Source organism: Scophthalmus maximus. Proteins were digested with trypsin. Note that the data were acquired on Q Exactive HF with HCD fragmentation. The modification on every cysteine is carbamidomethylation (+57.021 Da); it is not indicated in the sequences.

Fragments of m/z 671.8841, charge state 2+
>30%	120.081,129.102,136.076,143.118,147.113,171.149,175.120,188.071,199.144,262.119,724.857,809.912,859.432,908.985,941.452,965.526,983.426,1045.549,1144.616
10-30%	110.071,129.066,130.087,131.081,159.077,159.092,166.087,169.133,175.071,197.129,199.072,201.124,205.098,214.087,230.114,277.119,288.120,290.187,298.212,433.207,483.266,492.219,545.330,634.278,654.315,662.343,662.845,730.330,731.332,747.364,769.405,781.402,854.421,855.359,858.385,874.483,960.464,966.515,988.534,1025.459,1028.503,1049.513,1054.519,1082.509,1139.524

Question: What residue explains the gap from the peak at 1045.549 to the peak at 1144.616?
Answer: The difference is 99.067, which corresponds to valine (V), residue mass 99.068.

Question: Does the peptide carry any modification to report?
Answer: No, there is none to report.

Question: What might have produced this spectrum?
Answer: VVVGNTEVGIEVK
Match probability: 99%

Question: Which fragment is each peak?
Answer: 129.102 -> y(1)-H2O; 130.087 -> y(1)-NH3; 147.113 -> y(1); 171.149 -> a(2); 199.144 -> b(2); 298.212 -> b(3); 545.330 -> y(5); 781.402 -> b(8)-NH3; 874.483 -> y(8); 988.534 -> y(9); 1045.549 -> y(10); 1144.616 -> y(11)

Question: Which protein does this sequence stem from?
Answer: xanthine dehydrogenase (SMAX5B_002149, A0A2U9AUZ6), residues 399 to 411.